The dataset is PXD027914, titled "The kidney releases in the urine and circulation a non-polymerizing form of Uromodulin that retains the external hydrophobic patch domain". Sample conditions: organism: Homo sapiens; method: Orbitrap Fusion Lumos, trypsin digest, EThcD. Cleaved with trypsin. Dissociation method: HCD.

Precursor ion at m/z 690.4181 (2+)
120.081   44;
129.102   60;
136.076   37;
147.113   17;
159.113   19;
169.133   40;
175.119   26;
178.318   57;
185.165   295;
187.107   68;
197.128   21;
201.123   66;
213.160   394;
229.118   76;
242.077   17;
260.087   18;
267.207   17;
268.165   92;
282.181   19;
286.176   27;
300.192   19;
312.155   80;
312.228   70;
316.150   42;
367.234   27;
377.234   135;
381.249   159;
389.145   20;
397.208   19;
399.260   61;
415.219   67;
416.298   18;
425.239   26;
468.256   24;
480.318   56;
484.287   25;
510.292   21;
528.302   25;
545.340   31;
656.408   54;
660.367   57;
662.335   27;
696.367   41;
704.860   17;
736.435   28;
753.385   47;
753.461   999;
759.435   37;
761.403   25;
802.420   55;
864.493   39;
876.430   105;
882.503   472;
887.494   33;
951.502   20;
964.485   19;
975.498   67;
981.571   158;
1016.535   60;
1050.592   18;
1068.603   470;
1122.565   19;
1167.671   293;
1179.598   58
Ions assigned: 175.119 y1, 656.408 y6, 753.461 y7, 377.234 y7^2, 882.503 y8, 981.571 y9, 1068.603 y10, 1167.671 y11, 213.160 b2, 312.228 b3, 399.260 b4, 736.435 y7-NH3, 864.493 y8-H2O, 1050.592 y10-H2O, 381.249 b4-H2O, 480.318 b5-H2O, 185.165 a2, 159.113 VS-CO internal, 187.107 VS internal, 201.123 SI internal, 229.118 VE internal, 268.165 VSV-H2O internal, 282.181 PIA internal, 286.176 VSV internal, 300.192 LVS internal, 316.150 SVE internal, 415.219 VSVE internal
Match: VLVSVEPPIASIR
Confidence: 0.50
Other contenders: VIVSVEPPIASIR (0.50)
The sequence fits with Ile and with Leu.